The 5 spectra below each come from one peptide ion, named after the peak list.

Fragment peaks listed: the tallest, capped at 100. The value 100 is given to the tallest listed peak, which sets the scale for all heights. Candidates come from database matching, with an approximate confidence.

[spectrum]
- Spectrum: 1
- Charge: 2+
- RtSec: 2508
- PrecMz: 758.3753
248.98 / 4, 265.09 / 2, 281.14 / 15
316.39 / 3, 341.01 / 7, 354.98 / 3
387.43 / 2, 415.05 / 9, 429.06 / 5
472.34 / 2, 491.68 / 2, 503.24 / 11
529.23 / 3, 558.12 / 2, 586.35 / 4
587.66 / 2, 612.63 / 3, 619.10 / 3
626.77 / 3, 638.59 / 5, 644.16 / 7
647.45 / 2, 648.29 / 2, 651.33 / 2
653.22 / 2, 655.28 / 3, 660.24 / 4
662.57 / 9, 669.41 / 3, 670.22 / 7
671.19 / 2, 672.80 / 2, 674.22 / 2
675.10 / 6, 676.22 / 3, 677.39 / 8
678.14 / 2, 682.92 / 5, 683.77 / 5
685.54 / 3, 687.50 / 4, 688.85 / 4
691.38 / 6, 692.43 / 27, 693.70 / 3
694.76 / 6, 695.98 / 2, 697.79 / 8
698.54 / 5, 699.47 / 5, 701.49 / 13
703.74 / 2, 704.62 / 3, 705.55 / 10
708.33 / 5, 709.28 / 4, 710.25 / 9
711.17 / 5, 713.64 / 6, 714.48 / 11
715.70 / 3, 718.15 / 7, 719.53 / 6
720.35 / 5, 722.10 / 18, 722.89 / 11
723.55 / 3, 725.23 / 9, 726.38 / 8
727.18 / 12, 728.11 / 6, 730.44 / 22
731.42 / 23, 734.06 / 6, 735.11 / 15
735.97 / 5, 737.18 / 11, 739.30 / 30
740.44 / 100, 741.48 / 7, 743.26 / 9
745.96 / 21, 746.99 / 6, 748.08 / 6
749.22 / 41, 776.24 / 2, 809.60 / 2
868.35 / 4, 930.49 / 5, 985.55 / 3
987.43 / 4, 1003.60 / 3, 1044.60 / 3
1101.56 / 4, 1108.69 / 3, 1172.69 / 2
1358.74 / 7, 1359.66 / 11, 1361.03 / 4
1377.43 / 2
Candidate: [+229.1629]-GGAGGGPGGAGGGSSQR, probability 0.99
Elemental formula: C56[13C]4H99N22[15N]O23
Monoisotopic mass: 1514.7389 Da
From protein: Phosphofurin acidic cluster sorting protein 1 (Pacs1, O88588)
Residues the ladder does not order: G1-G2, P7-G8, G9-A10, G11-R17
Peak identities: b3+ at 415.05, b4+ at 472.34, b5+ at 529.23, b6+ at 586.35, y7+ at 648.29, a7+ at 655.28, b8+ at 740.44, b8+ iso1 at 741.48, parent-H2O++ at 749.22, b10+ at 868.35, y11+ at 930.49, y12+ at 987.43, y13+ at 1044.60, y14+ at 1101.56, y15+ at 1172.69

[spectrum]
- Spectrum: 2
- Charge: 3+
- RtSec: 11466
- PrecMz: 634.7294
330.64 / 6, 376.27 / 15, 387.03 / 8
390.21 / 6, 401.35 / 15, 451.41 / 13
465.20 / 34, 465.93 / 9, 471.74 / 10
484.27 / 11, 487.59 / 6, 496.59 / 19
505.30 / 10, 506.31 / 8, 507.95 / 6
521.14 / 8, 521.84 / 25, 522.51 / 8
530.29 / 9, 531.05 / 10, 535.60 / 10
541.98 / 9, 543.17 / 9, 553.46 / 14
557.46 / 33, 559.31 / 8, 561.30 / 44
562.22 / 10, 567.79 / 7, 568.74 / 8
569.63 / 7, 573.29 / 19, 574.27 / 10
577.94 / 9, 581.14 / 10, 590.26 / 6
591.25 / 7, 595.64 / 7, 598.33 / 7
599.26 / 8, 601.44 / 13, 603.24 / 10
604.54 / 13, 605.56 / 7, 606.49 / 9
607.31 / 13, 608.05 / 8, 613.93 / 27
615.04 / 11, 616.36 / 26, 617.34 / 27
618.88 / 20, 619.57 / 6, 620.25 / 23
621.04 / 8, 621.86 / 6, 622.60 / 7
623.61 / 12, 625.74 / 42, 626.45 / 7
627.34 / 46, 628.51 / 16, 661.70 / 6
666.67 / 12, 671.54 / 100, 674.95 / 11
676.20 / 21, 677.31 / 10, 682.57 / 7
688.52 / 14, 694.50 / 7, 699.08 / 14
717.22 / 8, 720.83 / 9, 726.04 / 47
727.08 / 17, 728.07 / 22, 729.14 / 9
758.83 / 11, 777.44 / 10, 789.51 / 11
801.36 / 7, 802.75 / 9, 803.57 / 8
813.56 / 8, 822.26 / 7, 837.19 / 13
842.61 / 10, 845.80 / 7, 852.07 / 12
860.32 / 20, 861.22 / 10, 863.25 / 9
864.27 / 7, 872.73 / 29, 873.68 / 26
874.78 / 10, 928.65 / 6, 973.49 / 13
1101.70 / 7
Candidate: [+229.1629]-K[+229.1629]TLQLALDLVSSR, probability 0.99
Elemental formula: C79[13C]8H154N20[15N]2O24
Monoisotopic mass: 1901.1715 Da
From protein: Coatomer subunit beta (Copb1, P23514)
Residues the ladder does not order: K1-L3, S11-R13
Peak identities: b3++ at 401.35, b4++ at 465.20, b5++ at 521.84, b6++ at 557.46, a1+ at 559.31, y5+ at 561.30, y5+ iso1 at 562.22, b7++ at 613.93, b8++ at 671.54, y6+ at 676.20, y6+ iso1 at 677.31, b9++ at 728.07, b10++ at 777.44, b3+ at 801.36, y8+ at 860.32, y8+ iso1 at 861.22, y9+ at 973.49, y10+ at 1101.70

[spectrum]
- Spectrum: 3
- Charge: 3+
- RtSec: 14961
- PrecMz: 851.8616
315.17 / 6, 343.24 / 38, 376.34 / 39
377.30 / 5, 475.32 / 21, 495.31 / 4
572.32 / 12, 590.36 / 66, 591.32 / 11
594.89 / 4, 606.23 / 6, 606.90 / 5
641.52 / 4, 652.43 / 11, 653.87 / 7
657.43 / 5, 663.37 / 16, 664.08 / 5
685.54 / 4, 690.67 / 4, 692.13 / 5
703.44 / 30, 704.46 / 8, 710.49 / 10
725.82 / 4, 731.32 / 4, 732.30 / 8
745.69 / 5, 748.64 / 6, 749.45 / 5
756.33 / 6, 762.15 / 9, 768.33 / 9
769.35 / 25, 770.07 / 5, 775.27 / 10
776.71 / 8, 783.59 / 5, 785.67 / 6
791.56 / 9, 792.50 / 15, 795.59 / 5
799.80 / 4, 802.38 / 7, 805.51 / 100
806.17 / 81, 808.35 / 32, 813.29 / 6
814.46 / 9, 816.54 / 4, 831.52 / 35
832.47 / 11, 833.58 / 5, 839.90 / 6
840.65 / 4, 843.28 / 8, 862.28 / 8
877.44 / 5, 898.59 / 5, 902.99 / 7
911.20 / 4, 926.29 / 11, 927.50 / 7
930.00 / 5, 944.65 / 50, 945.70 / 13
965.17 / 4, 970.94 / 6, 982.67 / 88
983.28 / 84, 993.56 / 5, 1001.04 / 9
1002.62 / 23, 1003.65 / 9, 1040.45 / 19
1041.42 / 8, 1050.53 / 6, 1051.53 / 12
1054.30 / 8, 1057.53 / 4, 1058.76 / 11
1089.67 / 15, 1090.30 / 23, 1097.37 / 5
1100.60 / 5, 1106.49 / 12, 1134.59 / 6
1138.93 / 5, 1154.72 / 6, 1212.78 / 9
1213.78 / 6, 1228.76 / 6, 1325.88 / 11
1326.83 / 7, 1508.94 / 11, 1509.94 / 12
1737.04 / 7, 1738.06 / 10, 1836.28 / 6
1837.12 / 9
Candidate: [+229.1629]-LPPGPTPLPIIGNILQIDVK[+229.1629], probability 0.99
Elemental formula: C115[13C]8H207N25[15N]2O30
Monoisotopic mass: 2552.5711 Da
Residues the ladder does not order: P2-T6, P7-L8, P9-I10, N13-I14
Peak identities: a1+ at 315.17, b1+ at 343.24, y1+ at 376.34, y1+ iso1 at 377.30, y2+ at 475.32, y3-H2O+ at 572.32, y3+ at 590.36, y3+ iso1 at 591.32, b10++ at 606.90, b11++ or a5+ at 663.37, y4-H2O+ at 685.54, b12++ at 692.13, y4+ at 703.44, y4+ iso1 at 704.46, y12++ at 776.71, b6+ at 792.50, b14++ at 805.51, y5-NH3+ at 814.46, y5+ at 831.52, y5+ iso1 at 832.47, b15++ at 862.28, b16++ at 926.29, y6+ at 944.65, y6+ iso1 at 945.70, b17++ at 982.67, b8+ at 1002.62, b8+ iso1 at 1003.65, b18++ at 1040.45, b19++ at 1089.67, y19++ at 1106.49, y8-NH3+ at 1154.72, b10+ at 1212.78, b10+ iso1 at 1213.78, y9+ at 1228.76, b11+ at 1325.88, b11+ iso1 at 1326.83

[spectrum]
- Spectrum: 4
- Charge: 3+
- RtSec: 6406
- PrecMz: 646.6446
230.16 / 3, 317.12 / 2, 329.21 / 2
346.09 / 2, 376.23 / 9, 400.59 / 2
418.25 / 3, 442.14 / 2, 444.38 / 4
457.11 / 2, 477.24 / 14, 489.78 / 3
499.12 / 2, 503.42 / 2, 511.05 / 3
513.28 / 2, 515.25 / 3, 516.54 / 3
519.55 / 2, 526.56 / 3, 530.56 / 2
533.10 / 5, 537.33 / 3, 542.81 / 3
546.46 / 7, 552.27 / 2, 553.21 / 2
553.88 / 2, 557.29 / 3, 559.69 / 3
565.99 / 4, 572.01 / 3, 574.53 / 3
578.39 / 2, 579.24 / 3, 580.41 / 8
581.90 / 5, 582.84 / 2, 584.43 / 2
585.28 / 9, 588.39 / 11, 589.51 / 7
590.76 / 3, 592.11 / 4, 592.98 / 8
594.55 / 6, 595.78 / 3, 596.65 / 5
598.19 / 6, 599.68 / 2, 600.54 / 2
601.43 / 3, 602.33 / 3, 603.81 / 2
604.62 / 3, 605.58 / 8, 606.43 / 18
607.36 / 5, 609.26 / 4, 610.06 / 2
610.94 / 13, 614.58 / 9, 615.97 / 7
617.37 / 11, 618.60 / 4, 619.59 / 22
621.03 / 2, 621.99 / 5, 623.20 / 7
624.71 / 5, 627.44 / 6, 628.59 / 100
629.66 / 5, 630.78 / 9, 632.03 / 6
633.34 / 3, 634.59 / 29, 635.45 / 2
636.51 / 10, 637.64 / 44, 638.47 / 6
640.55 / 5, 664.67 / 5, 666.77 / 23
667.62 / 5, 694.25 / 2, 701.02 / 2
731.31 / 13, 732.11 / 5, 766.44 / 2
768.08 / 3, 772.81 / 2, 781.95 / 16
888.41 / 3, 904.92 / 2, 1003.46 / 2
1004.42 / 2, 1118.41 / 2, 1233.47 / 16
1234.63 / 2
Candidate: [+229.1629]-VAEDDEDDDVETK[+229.1629], probability 0.90
Elemental formula: C74[13C]8H130N16[15N]2O35
Monoisotopic mass: 1936.9155 Da
Residues the ladder does not order: V1-E6
Peak identities: y1+ at 376.23, y2+ at 477.24, y3-H2O+ at 588.39, y3+ at 606.43, y3+ iso1 at 607.36, b9++ at 617.37, b10++ at 666.77, b11++ or a5+ at 731.31, b12++ at 781.95, b6+ at 888.41, b7+ at 1003.46, b8+ at 1118.41, b9+ at 1233.47, b9+ iso1 at 1234.63

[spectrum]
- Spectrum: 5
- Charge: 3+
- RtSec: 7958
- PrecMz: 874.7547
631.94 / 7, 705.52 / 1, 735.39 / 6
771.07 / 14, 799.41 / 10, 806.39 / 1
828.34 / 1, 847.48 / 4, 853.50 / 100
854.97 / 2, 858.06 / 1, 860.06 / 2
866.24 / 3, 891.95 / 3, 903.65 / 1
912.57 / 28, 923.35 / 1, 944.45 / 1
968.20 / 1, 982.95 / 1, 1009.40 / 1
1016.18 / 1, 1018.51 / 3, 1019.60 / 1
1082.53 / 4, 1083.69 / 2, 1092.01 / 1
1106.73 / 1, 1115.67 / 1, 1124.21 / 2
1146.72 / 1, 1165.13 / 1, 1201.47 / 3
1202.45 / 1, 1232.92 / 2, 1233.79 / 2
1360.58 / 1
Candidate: [+229.1629]-YSM[+15.9949]GDAPDYDRSQWLSEK[+229.1629], probability 0.99
Elemental formula: C109[13C]8H174N26[15N]2O38S
Monoisotopic mass: 2621.2474 Da
Residues the ladder does not order: Y1-D5, A6-D8, Y9-D10, R11-Q13, W14-K18
Peak identities: y8++ at 631.94, y10++ at 771.07, b5+ at 799.41, b13++ at 866.24, y13++ at 912.57, b8+ at 1082.53, b8+ iso1 at 1083.69, b10+ at 1360.58

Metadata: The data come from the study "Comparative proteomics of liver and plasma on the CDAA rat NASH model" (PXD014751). The origin of the sample is Rattus norvegicus. Experimental condition: strain: Han Wistar (RjHan:WI); time: 12 weeks on diet; diet: CDAA and CSAA animals mixed in one TMT plex. The digestion used trypsin. Tandem mass spectra were obtained on Orbitrap Fusion Lumos by means of CID fragmentation. Fragments were measured at unit resolution, so match them within 0.5 m/z.